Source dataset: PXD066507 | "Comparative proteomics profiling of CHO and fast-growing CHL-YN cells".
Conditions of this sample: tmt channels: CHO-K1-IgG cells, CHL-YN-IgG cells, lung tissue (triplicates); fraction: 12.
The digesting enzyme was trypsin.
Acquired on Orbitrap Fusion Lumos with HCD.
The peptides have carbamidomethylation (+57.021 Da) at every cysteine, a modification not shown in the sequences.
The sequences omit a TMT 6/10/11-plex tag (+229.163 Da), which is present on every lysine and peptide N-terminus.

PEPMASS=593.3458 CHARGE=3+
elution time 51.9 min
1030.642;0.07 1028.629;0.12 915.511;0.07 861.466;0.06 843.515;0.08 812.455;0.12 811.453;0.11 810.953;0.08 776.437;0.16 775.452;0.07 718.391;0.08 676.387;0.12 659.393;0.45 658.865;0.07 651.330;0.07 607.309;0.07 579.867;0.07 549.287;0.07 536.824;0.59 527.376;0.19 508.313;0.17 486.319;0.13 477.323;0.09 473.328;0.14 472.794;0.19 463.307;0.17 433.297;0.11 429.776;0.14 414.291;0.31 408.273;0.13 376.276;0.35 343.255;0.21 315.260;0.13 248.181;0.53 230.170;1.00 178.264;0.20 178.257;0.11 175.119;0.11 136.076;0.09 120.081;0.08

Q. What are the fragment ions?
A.
376.276 → y1
463.307 → y2
776.437 → y5
718.391 → y11++
343.255 → b1
676.387 → b4
775.452 → b5
915.511 → y6-NH3
315.260 → a1
120.081 → imm(F)
230.170 → whole tag

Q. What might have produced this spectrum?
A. IFGEVARPTDSK [very strong]

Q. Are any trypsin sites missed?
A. No.

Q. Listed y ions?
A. y1, y2, y5 and y11.

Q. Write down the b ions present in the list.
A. b1, b4 and b5.

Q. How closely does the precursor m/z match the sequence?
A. The m/z should be 593.3453 in theory, so the error is +0.9 ppm.